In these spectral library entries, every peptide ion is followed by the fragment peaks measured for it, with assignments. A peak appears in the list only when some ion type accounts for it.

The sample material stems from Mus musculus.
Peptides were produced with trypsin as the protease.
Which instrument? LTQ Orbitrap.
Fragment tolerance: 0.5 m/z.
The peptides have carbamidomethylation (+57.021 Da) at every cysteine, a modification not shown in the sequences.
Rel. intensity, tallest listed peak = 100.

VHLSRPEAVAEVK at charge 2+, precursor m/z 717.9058
237.03 / 30 [b2]
246.08 / 27 [y2]
350.11 / 12 [b3]
357.31 / 11 [y3-18]
446.22 / 21 [y4]
495.36 / 8 [b9^2]
545.47 / 15 [y5]
593.34 / 20 [b5]
595.53 / 68 [b11^2]
599.94 / 5 [y11^2]
616.33 / 17 [y6]
617.49 / 6 [y6 13C]
644.92 / 17 [b12^2]
668.59 / 5 [y12^2]
709.04 / 9 [precursor-18^2]
819.47 / 17 [b7]
842.50 / 21 [y8]
843.58 / 6 [y8 13C]
890.59 / 13 [b8]
989.56 / 38 [b9]
990.75 / 13 [b9 13C]
1060.59 / 19 [b10]
1061.79 / 14 [b10 13C]
1085.56 / 14 [y10]
1161.58 / 5 [a11]
1189.60 / 100 [b11]
1190.55 / 59 [b11 13C]
1198.74 / 28 [y11]
1199.67 / 5 [y11 13C]
1288.71 / 26 [b12]
Chance of being right: 99%

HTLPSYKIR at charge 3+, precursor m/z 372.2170
110.02 / 35 [immonium H]
136.11 / 38 [immonium Y]
175.23 / 19 [y1]
239.06 / 27 [b2]
288.14 / 100 [y2]
290.16 / 18 [y4^2]
352.23 / 32 [b3]
353.16 / 10 [b3 13C]
366.22 / 17 [precursor-18^3]
382.51 / 31 [y6^2]
416.26 / 80 [y3]
417.38 / 21 [y3 13C]
438.96 / 17 [y7^2]
489.31 / 16 [y8^2]
518.30 / 36 [b5-18]
519.43 / 10 [b5-18 13C]
536.28 / 32 [b5]
537.45 / 6 [b5 13C]
579.38 / 25 [y4]
580.53 / 10 [y4 13C]
666.49 / 11 [y5]
667.48 / 5 [y5 13C]
681.36 / 19 [b6-18]
682.33 / 10 [b6-18 13C]
699.50 / 8 [b6]
763.49 / 17 [y6]
764.42 / 6 [y6 13C]
Chance of being right: 99%

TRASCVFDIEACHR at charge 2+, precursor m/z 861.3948
543.33 / 64 [y4]
672.23 / 17 [y5]
785.41 / 100 [y6]
786.27 / 51 [y6 13C]
937.34 / 91 [b8]
1050.56 / 16 [b9]
1179.60 / 46 [b10]
1306.64 / 19 [y10]
1547.76 / 26 [b13]
1548.69 / 26 [b13 13C]
Chance of being right: 99%

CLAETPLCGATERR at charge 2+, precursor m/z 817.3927
246.18 / 22 [a2]
274.11 / 14 [b2]
313.09 / 10 [y2-18]
331.17 / 69 [y2]
345.16 / 26 [b3]
442.23 / 6 [y3-18]
530.68 / 7 [y9^2]
557.26 / 18 [b5-18]
572.03 / 9 [y10-18^2]
580.78 / 26 [y10^2]
680.92 / 7 [y12^2]
689.42 / 16 [y6]
945.52 / 15 [b8]
1042.50 / 100 [y9-17]
1043.46 / 37 [y9-17 13C]
1059.72 / 18 [y9]
1060.79 / 8 [y9 13C]
1143.50 / 40 [y10-17]
1144.44 / 7 [y10-17 13C]
1303.74 / 7 [b12]
1343.73 / 16 [y12-17]
1344.82 / 10 [y12-17 13C]
1459.68 / 21 [b13]
1460.84 / 15 [b13 13C]
Chance of being right: 99%